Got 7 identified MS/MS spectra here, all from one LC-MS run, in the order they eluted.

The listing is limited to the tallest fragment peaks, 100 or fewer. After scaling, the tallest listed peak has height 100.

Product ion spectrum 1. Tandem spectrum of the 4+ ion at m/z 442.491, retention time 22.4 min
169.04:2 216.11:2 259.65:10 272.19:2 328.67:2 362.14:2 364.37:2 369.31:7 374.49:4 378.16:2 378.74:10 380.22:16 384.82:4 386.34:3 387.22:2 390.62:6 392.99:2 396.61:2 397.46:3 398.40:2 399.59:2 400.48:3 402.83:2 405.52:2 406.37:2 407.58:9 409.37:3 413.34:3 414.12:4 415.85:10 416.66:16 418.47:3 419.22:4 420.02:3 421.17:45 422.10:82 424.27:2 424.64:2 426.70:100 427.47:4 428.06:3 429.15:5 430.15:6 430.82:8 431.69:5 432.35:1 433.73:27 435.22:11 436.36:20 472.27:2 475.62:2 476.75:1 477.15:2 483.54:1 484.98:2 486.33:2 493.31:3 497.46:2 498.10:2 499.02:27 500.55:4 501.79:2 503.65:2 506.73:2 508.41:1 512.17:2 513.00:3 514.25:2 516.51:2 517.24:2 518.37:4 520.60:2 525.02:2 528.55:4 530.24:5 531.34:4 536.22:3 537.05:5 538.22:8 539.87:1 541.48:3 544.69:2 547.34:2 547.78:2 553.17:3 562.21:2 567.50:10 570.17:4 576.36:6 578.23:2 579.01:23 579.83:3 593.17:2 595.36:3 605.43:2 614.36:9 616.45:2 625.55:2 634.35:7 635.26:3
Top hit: [+304.2071]-GRPGPVAGHSQM[+15.9949]PR
Probability: 0.98
Next best: none
Chemical formula: C68[13C]7H124N24[15N]2O21S
Theoretical neutral mass: 1765.9331 Da
Bond coverage: 7 of 13
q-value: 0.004
From protein: Protein transport protein Sec31A (Sec31a, Q3UPL0)
Protein's organism: Mus musculus
Order not fixed by the main ion series: P3-V6, A7-G8, M12-R14
Peaks accounted for: 419.22 = y3 | 547.34 = y4 | 634.35 = y5 | 362.14 = b1 | 518.37 = b2 | 259.65 = b2^2 | 435.22 = b6^2 | 499.02 = b8^2 | 567.50 = b9^2 | 378.74 = b9^3 | 635.26 = y5 M+1

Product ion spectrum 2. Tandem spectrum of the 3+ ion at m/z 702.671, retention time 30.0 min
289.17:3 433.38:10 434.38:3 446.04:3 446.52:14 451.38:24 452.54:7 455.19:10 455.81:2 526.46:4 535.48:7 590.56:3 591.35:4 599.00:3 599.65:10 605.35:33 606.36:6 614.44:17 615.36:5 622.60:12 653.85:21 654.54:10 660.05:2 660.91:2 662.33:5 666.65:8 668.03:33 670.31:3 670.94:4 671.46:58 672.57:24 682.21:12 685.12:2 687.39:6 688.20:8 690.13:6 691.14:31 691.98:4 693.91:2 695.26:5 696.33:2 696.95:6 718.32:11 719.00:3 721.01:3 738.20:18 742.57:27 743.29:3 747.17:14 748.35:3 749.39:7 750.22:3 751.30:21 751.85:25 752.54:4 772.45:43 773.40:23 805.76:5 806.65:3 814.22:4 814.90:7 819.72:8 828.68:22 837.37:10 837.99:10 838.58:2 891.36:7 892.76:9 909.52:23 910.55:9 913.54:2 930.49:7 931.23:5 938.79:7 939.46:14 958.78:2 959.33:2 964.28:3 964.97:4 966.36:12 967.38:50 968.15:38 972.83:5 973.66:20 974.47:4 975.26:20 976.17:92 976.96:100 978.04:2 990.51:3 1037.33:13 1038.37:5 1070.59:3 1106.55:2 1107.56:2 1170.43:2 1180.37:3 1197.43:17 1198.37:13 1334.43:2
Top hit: [+304.2071]-QGDGSC[+57.0215]QC[+57.0215]HTGYK[+304.2071]
Probability: 0.99
Next best: none
Chemical formula: C74[13C]14H138N22[15N]4O29S2
Theoretical neutral mass: 2104.9916 Da
Bond coverage: 11 of 12
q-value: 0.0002
From protein: Protein disulfide isomerase Creld2 (Creld2, Q9CYA0)
Protein's organism: Mus musculus
Order not fixed by the main ion series: G2-D3
Peaks accounted for: 451.38 = y1 | 614.44 = y2 | 671.46 = y3 | 772.45 = y4 | 909.52 = y5 | 535.48 = y6^2 | 751.30 = y10^2 | 837.37 = y12^2 | 605.35 = b3 | 662.33 = b4 | 749.39 = b5 | 455.19 = b6^2 | 1197.43 = b8 | 668.03 = b9^2 | 718.32 = b10^2 | 747.17 = b11^2 | 742.57 = y10-H2O^2 | 433.38 = b1 or y1-H2O | 599.65 = y7^2 or b8^2 | 828.68 = b12^2 or y12-H2O^2 | 452.54 = y1 M+1 | 606.36 = b3 M+1 | 615.36 = y2 M+1 | 672.57 = y3 M+1 | 750.22 = b5 M+1 | 773.40 = y4 M+1 | 910.55 = y5 M+1 | 1198.37 = b8 M+1

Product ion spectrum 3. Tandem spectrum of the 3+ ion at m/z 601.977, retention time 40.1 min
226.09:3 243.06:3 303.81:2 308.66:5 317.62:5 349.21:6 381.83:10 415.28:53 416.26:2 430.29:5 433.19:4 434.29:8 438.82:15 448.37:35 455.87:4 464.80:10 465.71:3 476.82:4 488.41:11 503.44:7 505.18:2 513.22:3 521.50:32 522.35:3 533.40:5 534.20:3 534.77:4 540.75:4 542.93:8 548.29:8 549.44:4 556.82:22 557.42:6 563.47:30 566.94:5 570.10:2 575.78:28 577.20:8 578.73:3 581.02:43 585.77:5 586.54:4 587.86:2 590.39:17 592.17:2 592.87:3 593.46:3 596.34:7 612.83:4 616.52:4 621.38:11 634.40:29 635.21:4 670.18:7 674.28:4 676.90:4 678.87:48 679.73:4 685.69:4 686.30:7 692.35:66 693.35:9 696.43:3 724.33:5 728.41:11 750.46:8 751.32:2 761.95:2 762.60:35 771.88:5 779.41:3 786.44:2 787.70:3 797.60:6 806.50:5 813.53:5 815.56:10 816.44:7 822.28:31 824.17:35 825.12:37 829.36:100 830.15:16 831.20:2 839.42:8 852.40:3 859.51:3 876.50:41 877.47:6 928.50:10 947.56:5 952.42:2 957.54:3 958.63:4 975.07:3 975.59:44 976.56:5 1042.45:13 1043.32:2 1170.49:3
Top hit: [+304.2071]-ESLQNVHEDVSSR
Probability: 0.99
Next best: none
Chemical formula: C68[13C]7H123N21[15N]2O28
Theoretical neutral mass: 1802.9083 Da
Bond coverage: 10 of 12
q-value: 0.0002
From protein: Arsenite methyltransferase (As3mt, Q91WU5)
Protein's organism: Mus musculus
Order not fixed by the main ion series: S2-L3
Peaks accounted for: 349.21 = y3 | 448.37 = y4 | 563.47 = y5 | 692.35 = y6 | 829.36 = y7 | 415.28 = y7^2 | 928.50 = y8 | 464.80 = y8^2 | 1042.45 = y9 | 1170.49 = y10 | 434.29 = b1 | 634.40 = b3 | 762.60 = b4 | 381.83 = b4^2 | 876.50 = b5 | 438.82 = b5^2 | 975.59 = b6 | 488.41 = b6^2 | 556.82 = b7^2 | 621.38 = b8^2 | 678.87 = b9^2 | 728.41 = b10^2 | 815.56 = b12^2 | 521.50 = b2 or y9^2 | 635.21 = b3 M+1 | 693.35 = y6 M+1 | 877.47 = b5 M+1 | 976.56 = b6 M+1 | 1043.32 = y9 M+1

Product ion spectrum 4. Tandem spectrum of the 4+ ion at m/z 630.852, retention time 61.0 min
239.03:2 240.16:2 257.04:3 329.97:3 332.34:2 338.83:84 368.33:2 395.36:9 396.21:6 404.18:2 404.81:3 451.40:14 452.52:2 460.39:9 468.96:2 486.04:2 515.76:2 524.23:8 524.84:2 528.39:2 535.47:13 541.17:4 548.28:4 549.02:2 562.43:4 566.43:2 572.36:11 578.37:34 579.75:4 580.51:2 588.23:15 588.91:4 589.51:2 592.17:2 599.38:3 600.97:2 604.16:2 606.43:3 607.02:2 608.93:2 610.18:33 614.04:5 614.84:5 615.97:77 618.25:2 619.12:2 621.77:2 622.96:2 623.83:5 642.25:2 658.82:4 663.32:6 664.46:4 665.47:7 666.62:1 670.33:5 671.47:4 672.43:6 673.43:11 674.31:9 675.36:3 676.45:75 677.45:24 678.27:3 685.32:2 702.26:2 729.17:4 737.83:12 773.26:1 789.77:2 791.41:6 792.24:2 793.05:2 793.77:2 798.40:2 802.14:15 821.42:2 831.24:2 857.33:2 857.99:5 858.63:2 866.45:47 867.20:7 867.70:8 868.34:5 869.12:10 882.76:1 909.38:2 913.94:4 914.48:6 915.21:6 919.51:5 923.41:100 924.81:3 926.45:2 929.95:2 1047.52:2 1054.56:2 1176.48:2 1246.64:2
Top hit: [+304.2071]-VMQQQQQATQQQLPQK[+304.2071]
Probability: 0.99
Next best: none
Chemical formula: C95[13C]14H184N28[15N]4O33S
Theoretical neutral mass: 2519.3775 Da
Bond coverage: 9 of 15
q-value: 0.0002
Order not fixed by the main ion series: V1-M2, A8-Q12, P14-Q15
Peaks accounted for: 451.40 = y1 | 676.45 = y3 | 338.83 = y3^2 | 395.36 = y4^2 | 673.43 = y9^2 | 737.83 = y10^2 | 535.47 = b2 | 663.32 = b3 | 791.41 = b4 | 919.51 = b5 | 460.39 = b5^2 | 524.23 = b6^2 | 866.45 = b12^2 | 923.41 = b13^2 | 562.43 = y2-NH3 | 452.52 = y1 M+1 | 677.45 = y3 M+1 | 792.24 = b4 M+1

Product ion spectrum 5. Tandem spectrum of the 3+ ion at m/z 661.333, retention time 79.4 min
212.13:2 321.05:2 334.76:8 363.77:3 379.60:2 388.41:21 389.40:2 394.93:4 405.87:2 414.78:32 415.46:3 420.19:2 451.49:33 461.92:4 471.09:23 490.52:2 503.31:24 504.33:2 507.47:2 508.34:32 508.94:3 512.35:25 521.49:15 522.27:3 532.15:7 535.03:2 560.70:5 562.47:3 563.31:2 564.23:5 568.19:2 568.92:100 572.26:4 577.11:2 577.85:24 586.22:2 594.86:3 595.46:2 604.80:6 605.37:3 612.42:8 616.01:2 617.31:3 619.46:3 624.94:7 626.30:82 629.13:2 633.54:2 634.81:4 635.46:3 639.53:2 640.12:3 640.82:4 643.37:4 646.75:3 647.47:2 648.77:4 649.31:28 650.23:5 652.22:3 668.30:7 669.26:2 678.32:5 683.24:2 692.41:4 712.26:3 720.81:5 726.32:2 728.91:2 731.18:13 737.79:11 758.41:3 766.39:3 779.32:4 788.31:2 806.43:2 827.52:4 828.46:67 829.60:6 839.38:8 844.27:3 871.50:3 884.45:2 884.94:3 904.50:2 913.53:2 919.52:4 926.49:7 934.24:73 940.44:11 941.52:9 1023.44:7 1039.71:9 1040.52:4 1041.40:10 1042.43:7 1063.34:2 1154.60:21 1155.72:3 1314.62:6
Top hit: [+304.2071]-NC[+57.0215]M[+15.9949]LTTLC[+57.0215]C[+57.0215]GK[+304.2071]
Probability: 0.99
Next best: none
Chemical formula: C68[13C]14H142N18[15N]4O25S4
Theoretical neutral mass: 1980.9750 Da
Bond coverage: 8 of 10
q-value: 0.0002
From protein: Rhodopsin (Rho, P15409)
Protein's organism: Mus musculus
Order not fixed by the main ion series: N1-M3
Peaks accounted for: 451.49 = y1 | 508.34 = y2 | 668.30 = y3 | 334.76 = y3^2 | 828.46 = y4 | 414.78 = y4^2 | 572.26 = y7^2 | 726.32 = b3 | 839.38 = b4 | 940.44 = b5 | 1041.40 = b6 | 521.49 = b6^2 | 1154.60 = b7 | 577.85 = b7^2 | 1314.62 = b8 | 737.79 = b9^2 | 766.39 = b10^2 | 512.35 = b6-H2O^2 | 568.92 = b7-H2O^2 | 471.09 = b5^2 or y5^2 | 669.26 = y3 M+1 | 829.60 = y4 M+1 | 1042.43 = b6 M+1 | 1155.72 = b7 M+1

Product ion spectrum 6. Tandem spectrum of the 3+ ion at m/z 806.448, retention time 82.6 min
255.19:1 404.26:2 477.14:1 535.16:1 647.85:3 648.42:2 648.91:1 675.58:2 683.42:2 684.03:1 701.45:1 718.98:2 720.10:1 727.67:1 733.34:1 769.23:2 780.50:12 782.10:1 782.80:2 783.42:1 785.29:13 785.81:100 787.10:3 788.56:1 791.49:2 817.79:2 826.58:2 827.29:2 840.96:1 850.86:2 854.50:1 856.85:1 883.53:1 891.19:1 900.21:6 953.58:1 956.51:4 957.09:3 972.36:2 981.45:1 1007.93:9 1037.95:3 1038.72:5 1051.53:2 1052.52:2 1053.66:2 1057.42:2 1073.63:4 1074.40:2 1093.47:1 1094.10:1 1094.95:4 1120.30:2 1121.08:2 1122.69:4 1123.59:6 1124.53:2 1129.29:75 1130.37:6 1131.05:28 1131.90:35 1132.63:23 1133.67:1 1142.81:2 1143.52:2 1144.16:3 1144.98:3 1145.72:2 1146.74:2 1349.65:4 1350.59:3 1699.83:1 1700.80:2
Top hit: [+304.2071]-VASRPGPVPEAAQSFLYAPR
Probability: 0.90
Next best: none
Chemical formula: C104[13C]7H174N28[15N]2O30
Theoretical neutral mass: 2416.3188 Da
Bond coverage: 11 of 19
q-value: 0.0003
From protein: Myosin-14 (Myh14, Q6URW6)
Protein's organism: Mus musculus
Order not fixed by the main ion series: A2-V8, P9-E10, P19-R20
Peaks accounted for: 1052.52 = y9 | 1123.59 = y10 | 1349.65 = y12 | 1007.93 = y19^2 | 404.26 = b1 | 647.85 = b10^2 | 683.42 = b11^2 | 718.98 = b12^2 | 782.80 = b13^2 | 826.58 = b14^2 | 900.21 = b15^2 | 956.51 = b16^2 | 1037.95 = b17^2 | 1073.63 = b18^2 | 1051.53 = b8-NH3 | 1124.53 = y10 M+1 | 1350.59 = y12 M+1

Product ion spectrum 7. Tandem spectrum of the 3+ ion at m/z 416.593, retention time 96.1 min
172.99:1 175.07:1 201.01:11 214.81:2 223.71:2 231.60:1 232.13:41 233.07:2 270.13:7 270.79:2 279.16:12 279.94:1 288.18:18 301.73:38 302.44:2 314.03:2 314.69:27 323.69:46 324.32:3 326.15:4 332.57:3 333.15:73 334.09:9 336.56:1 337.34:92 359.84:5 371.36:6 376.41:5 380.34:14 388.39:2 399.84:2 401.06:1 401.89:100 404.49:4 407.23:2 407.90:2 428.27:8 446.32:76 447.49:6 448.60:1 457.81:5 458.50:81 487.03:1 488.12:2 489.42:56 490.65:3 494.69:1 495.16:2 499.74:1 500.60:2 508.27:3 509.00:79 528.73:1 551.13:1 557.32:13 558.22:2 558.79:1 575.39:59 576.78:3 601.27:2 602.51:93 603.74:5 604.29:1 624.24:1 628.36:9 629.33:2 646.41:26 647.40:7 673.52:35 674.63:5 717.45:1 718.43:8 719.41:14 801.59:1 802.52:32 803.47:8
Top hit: [+304.2071]-AILAELTGR
Probability: 0.99
Next best: none
Chemical formula: C49[13C]7H99N13[15N]2O16
Theoretical neutral mass: 1246.7570 Da
Bond coverage: 7 of 8
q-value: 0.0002
From protein: Pyruvate dehydrogenase E1 component subunit alpha, somatic form, mitochondrial (Pdha1, P35486)
Protein's organism: Mus musculus
Order not fixed by the main ion series: G8-R9
Peaks accounted for: 232.13 = y2 | 333.15 = y3 | 446.32 = y4 | 223.71 = y4^2 | 575.39 = y5 | 288.18 = y5^2 | 646.41 = y6 | 323.69 = y6^2 | 380.34 = y7^2 | 376.41 = b1 | 489.42 = b2 | 602.51 = b3 | 673.52 = b4 | 337.34 = b4^2 | 802.52 = b5 | 401.89 = b5^2 | 458.50 = b6^2 | 509.00 = b7^2 | 557.32 = y5-H2O | 279.16 = y5-H2O^2 | 628.36 = y6-H2O | 314.69 = y6-H2O^2 | 447.49 = y4 M+1 | 558.22 = y5-H2O M+1 | 629.33 = y6-H2O M+1 | 647.40 = y6 M+1 | 674.63 = b4 M+1 | 803.47 = b5 M+1

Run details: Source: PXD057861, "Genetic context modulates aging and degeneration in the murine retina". The sample under study is from Mus musculus. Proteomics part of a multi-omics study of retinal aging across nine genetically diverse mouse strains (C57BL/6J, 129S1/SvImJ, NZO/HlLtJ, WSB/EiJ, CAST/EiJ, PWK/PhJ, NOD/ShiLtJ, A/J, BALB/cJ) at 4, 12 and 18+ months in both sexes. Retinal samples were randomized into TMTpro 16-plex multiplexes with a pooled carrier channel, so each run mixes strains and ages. Proteins were proteolysed with trypsin. Instrument and fragmentation method: Orbitrap Eclipse, CID. MS2 resolution: low (0.5 m/z tolerance).